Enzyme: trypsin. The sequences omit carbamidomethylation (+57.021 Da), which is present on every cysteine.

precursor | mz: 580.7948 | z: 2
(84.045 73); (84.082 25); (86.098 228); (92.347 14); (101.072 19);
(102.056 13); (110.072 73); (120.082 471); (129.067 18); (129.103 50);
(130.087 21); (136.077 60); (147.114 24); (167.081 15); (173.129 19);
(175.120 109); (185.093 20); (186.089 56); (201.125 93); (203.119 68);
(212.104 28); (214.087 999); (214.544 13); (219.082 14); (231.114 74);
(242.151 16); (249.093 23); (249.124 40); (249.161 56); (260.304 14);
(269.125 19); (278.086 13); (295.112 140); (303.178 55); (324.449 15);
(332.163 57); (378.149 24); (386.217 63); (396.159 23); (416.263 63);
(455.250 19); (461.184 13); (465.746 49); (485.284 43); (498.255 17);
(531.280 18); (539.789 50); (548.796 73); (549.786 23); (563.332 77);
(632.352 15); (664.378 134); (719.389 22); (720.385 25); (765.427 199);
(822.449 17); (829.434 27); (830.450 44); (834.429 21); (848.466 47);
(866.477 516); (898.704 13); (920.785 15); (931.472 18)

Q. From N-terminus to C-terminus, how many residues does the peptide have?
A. Number of residues: 9.

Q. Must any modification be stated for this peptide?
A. Yes, report oxidation on M2.

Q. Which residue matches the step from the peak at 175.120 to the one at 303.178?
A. Gap 128.058: glutamine (Q), residue mass 128.059.

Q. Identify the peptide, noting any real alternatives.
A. FM[Oxidation]TTTFLQR (0.99)

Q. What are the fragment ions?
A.
mz,ion
866.477,y7
120.082,F immonium
86.098,L/I immonium
765.427,y6
295.112,b2
664.378,y5
175.120,y1
563.332,y4
231.114,b2-CH4SO
548.796,p-CH4SO^2
84.045,Q-NH3 immonium
416.263,y3
332.163,b3-CH4SO
303.178,y2
848.466,y7-H2O
249.124,int. TF
378.149,b3-H2O
249.093,int. M[Oxidation]T
396.159,b3
101.072,Q immonium
498.255,y8-H2O^2
242.151,int. LQ
Further peaks fit a co-eluting peptide: DLPNSFVPNR, 2+, precursor 579.80. Ions: y3 386.217, y4 485.284, y5 632.352, y6 719.389